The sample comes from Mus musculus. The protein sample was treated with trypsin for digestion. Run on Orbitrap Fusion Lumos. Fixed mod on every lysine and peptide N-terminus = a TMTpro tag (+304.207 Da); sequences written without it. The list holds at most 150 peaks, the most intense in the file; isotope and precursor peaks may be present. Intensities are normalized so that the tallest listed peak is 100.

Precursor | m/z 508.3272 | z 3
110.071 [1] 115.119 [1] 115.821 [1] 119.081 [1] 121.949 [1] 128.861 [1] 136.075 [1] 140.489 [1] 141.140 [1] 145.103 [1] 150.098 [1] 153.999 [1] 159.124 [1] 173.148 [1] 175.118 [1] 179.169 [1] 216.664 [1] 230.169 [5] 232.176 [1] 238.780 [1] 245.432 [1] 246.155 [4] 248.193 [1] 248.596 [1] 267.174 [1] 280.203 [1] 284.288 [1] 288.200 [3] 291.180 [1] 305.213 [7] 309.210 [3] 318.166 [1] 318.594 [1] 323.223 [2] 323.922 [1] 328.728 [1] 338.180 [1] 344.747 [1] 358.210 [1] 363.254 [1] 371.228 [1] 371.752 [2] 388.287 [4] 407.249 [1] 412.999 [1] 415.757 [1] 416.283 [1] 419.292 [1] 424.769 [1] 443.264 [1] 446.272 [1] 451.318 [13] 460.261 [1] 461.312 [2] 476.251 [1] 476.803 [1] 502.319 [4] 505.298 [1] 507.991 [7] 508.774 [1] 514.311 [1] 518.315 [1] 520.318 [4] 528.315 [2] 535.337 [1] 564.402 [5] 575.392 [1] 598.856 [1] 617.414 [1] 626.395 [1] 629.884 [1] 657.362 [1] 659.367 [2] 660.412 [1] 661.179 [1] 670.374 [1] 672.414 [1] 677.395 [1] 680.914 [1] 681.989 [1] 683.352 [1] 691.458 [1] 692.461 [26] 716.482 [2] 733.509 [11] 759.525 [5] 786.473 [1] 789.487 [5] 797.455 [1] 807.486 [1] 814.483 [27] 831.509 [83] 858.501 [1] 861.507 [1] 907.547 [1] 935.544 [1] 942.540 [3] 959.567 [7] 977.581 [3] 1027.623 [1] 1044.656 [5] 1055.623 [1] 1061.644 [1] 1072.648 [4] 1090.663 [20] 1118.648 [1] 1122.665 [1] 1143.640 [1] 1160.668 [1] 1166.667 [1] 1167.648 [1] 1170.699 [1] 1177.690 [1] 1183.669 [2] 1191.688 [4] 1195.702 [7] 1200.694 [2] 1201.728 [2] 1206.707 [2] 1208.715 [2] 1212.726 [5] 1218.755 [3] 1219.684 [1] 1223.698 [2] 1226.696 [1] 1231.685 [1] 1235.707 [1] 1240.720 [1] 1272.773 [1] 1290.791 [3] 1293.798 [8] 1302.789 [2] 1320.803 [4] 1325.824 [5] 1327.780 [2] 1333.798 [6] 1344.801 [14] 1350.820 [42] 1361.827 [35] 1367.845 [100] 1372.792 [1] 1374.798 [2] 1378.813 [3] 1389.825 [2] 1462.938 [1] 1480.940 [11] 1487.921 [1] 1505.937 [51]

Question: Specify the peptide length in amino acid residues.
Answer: Number of residues: 7.

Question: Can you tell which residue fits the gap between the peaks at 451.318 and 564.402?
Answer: Observed 113.084, residue mass 113.084, matched to leucine or isoleucine (L/I).

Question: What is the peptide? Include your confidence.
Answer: RRVDQLK - confident, 99%

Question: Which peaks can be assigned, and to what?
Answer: 305.21 (tag ion) | 309.21 (b2^2+) | 407.25 (b4-18^2+) | 451.32 (y1) | 461.31 (b1) | 502.32 (parent-18^3+) | 528.32 (b6-17^2+) | 564.40 (y2) | 617.41 (b2) | 692.46 (y3) | 716.48 (b3) | 807.49 (y4) | 814.48 (b4-17) | 831.51 (b4) | 942.54 (b5-17) | 959.57 (b5) | 1044.66 (a6) | 1055.62 (b6-17) | 1072.65 (b6)

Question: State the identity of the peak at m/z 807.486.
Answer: m/z 807.486 is y4: the last 4 residues (DQLK), charge 1+.